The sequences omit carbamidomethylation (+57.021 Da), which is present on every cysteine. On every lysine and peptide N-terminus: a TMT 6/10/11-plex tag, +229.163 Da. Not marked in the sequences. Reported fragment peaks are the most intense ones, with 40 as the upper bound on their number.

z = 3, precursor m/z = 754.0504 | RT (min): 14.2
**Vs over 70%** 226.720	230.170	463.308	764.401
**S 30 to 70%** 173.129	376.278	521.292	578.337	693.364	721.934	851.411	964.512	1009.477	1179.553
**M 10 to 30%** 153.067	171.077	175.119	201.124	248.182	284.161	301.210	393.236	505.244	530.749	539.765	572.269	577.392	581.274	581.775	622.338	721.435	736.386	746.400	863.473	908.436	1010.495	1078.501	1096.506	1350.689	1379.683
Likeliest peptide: YQTNDGTSTVTVADDSK
Conf.: 0.90
Competing matches: none in contention
Molecular formula: C89[13C]8H156N22[15N]2O37
Explained intensity: 69%
Cleavages seen: 15 of 16
Observed mass: 2259.129 Da
Order not shown by the fragments: T9-V10
Fragment annotation:
| m/z | ion |
|---|---|
| 376.28 | y1 |
| 463.31 | y2 |
| 578.34 | y3 |
| 693.36 | y4 |
| 764.40 | y5 |
| 863.47 | y6 |
| 964.51 | y7 |
| 393.24 | b1 |
| 521.29 | b2 |
| 622.34 | b3 |
| 736.39 | b4 |
| 851.41 | b5 |
| 908.44 | b6 |
| 1009.48 | b7 |
| 1096.51 | b8 |
| 746.40 | y5-H2O |
| 1078.50 | b8-H2O |
| 1179.55 | b9-H2O |
| 1379.68 | b11-H2O |
| 173.13 | internal TV-CO |
| 201.12 | internal TV |
| 230.17 | intact tag |
| 1010.50 | b7 iso1 |

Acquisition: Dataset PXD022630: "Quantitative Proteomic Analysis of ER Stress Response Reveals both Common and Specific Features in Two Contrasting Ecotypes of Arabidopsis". The sample is from Arabidopsis thaliana. Experimental condition: material: whole seedlings. Digestion protease: trypsin. Which instrument and fragmentation? Q Exactive and HCD.